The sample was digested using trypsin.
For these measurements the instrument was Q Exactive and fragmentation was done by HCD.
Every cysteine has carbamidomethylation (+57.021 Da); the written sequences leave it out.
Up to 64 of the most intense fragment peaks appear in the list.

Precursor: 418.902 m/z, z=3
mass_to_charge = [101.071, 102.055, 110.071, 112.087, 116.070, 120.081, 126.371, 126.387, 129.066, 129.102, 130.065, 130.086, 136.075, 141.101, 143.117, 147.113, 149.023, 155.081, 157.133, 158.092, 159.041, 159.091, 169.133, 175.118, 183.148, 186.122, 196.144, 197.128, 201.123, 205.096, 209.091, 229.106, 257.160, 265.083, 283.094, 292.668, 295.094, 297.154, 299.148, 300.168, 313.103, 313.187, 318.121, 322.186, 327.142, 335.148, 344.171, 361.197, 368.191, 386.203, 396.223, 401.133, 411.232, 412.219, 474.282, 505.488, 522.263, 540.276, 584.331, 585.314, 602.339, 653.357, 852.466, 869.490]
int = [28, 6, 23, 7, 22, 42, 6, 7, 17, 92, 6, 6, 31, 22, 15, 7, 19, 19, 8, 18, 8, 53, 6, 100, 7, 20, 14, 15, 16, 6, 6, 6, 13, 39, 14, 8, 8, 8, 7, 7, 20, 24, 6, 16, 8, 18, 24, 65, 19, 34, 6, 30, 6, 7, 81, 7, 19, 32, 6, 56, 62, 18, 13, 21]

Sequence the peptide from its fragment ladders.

The precursor has m/z 418.902 and charge 3+, which gives a neutral mass of 1253.684 Da.

With water plus a proton (19.018) as the starting point, the y ladder from the C-terminus reads:
y1 175.118: +156.100 = R
y2 361.197: +186.079 = W
y3 474.282: +113.085 = L/I
y4 602.339: +128.057 = Q
y? 869.490: +267.151 = a stretch of undetermined residues
MH+ - last y ion: 385.20 = a stretch of undetermined residues

b ions in order from the N-terminus, measured from a proton (1.007):
b? 129.066: +128.059 = a gap that could be Q, or A + G
b? 257.160: +128.094 = K
b? 386.203: +129.043 = E
b? 540.276: +154.073 = a gap that could be G + P
b? 653.357: +113.081 = L/I

These steps get as far as (128.059 Da)KE(154.073 Da)LQLWR, leaving the gaps open. L stands for leucine or isoleucine, which have the same mass.

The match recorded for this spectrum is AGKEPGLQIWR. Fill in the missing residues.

The gap of 128.059 is AG, calculated 128.059.
The gap of 154.073 is PG, calculated 154.074.
Total: 1253.688 Da calculated, 1253.684 Da from the precursor.

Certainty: 99%
Fragment matches: 101.071 [a2], 102.055 [imm E], 112.087 [imm R-NH3], 120.081 [b3-H2O(2+)], 129.066 [b2], 155.081 [PG internal], 158.092 [y1-NH3], 159.091 [imm W], 175.118 [y1], 186.122 [GK internal], 257.160 [b3], 300.168 [IW internal], 344.171 [y2-NH3], 361.197 [y2], 368.191 [b4-H2O], 386.203 [b4], 396.223 [PGLQ internal], 412.219 [GKEP internal], 474.282 [y3], 522.263 [b6-H2O], 540.276 [b6], 584.331 [y4-H2O], 585.314 [y4-NH3], 602.339 [y4], 653.357 [b7], 852.466 [y7-NH3], 869.490 [y7]